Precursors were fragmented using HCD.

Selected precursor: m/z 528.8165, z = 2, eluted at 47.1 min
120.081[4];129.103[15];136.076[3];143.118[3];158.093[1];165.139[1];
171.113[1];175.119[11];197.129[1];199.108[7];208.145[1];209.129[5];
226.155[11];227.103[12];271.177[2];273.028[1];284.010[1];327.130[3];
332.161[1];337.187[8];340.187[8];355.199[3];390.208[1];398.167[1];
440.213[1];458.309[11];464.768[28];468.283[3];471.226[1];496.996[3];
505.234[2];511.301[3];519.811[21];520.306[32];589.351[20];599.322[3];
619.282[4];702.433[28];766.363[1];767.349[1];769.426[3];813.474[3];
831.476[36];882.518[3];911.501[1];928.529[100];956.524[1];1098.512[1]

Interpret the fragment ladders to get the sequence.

A neutral mass of 1055.618 Da follows from the precursor at m/z 528.8165 with charge 2+.

y ions: C-terminus first, starting mass water plus a proton (19.018):
y1 175.119: +156.101 = R
y 458.309: +283.190 = a gap (residues unknown)
y 589.351: +131.042 = M
y 702.433: +113.082 = L/I
y 831.476: +129.043 = E
y 928.529: +97.053 = P
Last y ion to MH+: 128.10 = K

b series from the N-terminal end, starting value H+ (1.007):
b2 226.155: +225.148 = a gap that could be K + P
b3 355.199: +129.044 = E
b4 468.283: +113.084 = L/I
b5 599.322: +131.039 = M
b7 769.426: +170.104 = a gap that could be A + V, or G + L/I
b8 882.518: +113.092 = L/I
Last b ion to whole peptide (MH+, less water): 156.10 = R

Together the steps give KPELM{170.104}LR, with each open stretch written as its mass. Any L could be I.

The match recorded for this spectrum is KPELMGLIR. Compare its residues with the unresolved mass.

GL weighs 170.106, for the gap of 170.104.
Peptide mass: 1055.616 Da (calculated).

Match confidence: 99%
Explained peaks: 175.119 -> y1 | 458.309 -> y4 | 589.351 -> y5 | 702.433 -> y6 | 831.476 -> y7 | 928.529 -> y8 | 464.768 -> y8++ | 226.155 -> b2 | 355.199 -> b3 | 468.283 -> b4 | 599.322 -> b5 | 769.426 -> b7 | 882.518 -> b8 | 158.093 -> y1-NH3 | 271.177 -> y2-NH3 | 911.501 -> y8-NH3 | 208.145 -> b2-H2O | 209.129 -> b2-NH3 | 337.187 -> b3-H2O | 519.811 -> precursor-H2O++ | 520.306 -> precursor-NH3++ | 143.118 -> internal GL-CO | 171.113 -> internal GL | 199.108 -> internal PE-CO | 227.103 -> internal PE | 340.187 -> internal PEL | 471.226 -> internal PELM